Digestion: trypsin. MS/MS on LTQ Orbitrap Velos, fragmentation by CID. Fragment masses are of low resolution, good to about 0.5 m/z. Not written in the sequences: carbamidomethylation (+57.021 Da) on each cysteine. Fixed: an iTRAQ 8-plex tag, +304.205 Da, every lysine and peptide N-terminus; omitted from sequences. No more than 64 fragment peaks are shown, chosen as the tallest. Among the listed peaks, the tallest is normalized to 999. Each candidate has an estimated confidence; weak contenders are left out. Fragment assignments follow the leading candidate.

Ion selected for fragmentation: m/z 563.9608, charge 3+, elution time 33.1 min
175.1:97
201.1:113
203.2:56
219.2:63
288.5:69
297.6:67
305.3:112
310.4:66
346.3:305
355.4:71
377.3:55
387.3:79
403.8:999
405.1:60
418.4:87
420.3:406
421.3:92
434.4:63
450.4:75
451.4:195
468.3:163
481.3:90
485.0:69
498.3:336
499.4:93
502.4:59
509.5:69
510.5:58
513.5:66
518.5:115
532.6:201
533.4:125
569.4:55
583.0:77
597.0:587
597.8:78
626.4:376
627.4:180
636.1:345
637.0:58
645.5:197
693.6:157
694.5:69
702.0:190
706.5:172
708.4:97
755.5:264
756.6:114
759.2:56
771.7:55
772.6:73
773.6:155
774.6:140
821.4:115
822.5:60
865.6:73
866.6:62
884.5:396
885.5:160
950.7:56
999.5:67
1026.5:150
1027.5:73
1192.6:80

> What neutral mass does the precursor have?
Applying (m/z − 1.00728) × 3 yields 1688.861 Da.

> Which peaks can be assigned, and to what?
175.1	y_1
201.1	y_3++
346.3	b_3++
403.8	b_4++
420.3	b_1
421.3	b_1 isotope
468.3	b_5++
481.3	y_4-NH3
498.3	y_4
499.4	y_4 isotope
532.6	b_6++
569.4	y_5
597.0	b_8++
626.4	y_6
627.4	y_6 isotope
636.1	y_11++
645.5	b_9++
702.0	b_10++
755.5	y_7
756.6	y_7 isotope
884.5	y_8
885.5	y_8 isotope
999.5	y_9
1192.6	b_8

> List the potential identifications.
DRDDEEGAPLLR (very high, 99%)

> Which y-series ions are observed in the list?
y1, y3, y4, y5, y6, y7, y8, y9 and y11.

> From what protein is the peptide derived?
H(+)/Cl(-) exchange transporter 7 (Clcn7, P51799, Rattus norvegicus), residues 14 to 25.

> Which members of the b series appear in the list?
b1, b3, b4, b5, b6, b8, b9 and b10.